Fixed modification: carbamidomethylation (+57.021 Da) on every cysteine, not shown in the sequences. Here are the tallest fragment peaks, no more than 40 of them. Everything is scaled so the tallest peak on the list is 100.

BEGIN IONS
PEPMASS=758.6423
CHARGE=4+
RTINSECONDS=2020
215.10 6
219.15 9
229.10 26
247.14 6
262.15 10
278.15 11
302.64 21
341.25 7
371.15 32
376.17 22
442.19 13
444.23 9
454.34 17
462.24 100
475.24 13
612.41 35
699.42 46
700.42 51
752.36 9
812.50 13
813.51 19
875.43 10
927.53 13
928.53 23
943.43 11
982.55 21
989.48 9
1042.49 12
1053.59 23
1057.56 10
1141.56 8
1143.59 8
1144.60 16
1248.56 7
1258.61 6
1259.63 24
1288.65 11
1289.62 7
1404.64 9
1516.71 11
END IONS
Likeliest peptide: KVIISAPSADAPMFVVGVNHEKYDPSMK as its M+1 isotope - 90%
Cleavages seen: 11 of 27
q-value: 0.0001
Source protein: Glyceraldehyde-3-phosphate dehydrogenase (EmuJ_000254600, A0A087W2E9)
Protein positions: 117-144
Residues the ladder does not order: K1-I3, S5-A6, P7-D10, P12-M13, F14-V15, G17-V18, N19-D24, P25-S26, M27-K28
Peak annotations:
278.15,y2+
462.24,y4+
1248.56,y10+
1404.64,y12+
752.36,y13++
875.43,y15++
989.48,y17++
341.25,b3+
454.34,b4+
612.41,b6+
982.55,b10+
1053.59,b11+
444.23,y4-H2O+
371.15,int(PSAD)
376.17,int(PMF)
442.19,int(PSADA)
475.24,int(PMFV)

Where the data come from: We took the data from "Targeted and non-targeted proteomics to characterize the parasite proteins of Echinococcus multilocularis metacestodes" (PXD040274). Taxon: Echinococcus multilocularis. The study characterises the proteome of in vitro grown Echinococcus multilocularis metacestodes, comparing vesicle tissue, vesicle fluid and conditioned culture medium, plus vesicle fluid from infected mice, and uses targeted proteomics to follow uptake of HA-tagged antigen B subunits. Sample details: material: metacestode vesicle tissue; method: nanoLC C18, Q Exactive, data-dependent label-free. The peptides come from proteins digested with trypsin. The fragments were produced by HCD.